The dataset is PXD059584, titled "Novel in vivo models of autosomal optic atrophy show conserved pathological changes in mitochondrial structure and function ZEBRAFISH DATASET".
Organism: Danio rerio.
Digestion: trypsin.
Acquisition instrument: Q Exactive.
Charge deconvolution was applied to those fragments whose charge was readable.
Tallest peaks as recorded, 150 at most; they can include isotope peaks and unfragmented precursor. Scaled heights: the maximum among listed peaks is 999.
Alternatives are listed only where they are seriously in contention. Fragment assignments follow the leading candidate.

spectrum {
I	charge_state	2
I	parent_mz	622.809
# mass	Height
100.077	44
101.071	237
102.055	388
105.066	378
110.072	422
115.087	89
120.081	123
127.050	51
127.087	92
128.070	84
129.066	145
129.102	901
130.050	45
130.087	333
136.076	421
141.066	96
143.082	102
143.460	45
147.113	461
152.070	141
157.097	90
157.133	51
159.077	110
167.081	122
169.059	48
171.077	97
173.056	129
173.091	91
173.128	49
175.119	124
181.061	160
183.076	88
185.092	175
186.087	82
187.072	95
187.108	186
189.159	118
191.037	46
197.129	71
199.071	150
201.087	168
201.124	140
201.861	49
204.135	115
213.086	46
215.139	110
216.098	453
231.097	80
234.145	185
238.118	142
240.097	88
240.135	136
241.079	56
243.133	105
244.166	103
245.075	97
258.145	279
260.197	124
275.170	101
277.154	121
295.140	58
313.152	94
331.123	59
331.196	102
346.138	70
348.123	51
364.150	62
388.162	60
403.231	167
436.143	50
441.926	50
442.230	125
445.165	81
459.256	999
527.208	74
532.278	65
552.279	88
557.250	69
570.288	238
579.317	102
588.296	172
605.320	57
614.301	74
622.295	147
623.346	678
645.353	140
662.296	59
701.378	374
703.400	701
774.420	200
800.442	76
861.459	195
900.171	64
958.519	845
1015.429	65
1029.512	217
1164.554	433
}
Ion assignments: 101.071 is imm. Q | 102.055 is imm. E | 129.102 is y1-H2O | 130.087 is y1-NH3 | 147.113 is y1 | 199.071 is b2-NH3 | 216.098 is b2 | 258.145 is y2-NH3 | 275.170 is y2 | 295.140 is internal PSQ-H2O | 313.152 is internal PSQ | 331.123 is b3 | 442.230 is y4-NH3 | 445.165 is b4 | 459.256 is y4 | 527.208 is b5-NH3 | 570.288 is y5-H2O | 588.296 is y5 | 614.301 is precursor-NH3 2+ | 701.378 is y6 | 800.442 is y7 | 1029.512 is y9
Likeliest peptide: SQDNVLEPSQK 0.99
Modifications: none
Matched intensity: 36%
Backbone bonds with an ion: 8 of 10
From protein: Collagen alpha-1(VII) chain isoform X1 (col7a1, A0AC58JVF0)
Location: 147-157
Taxon: Danio rerio
Observed mass: 1243.603 Da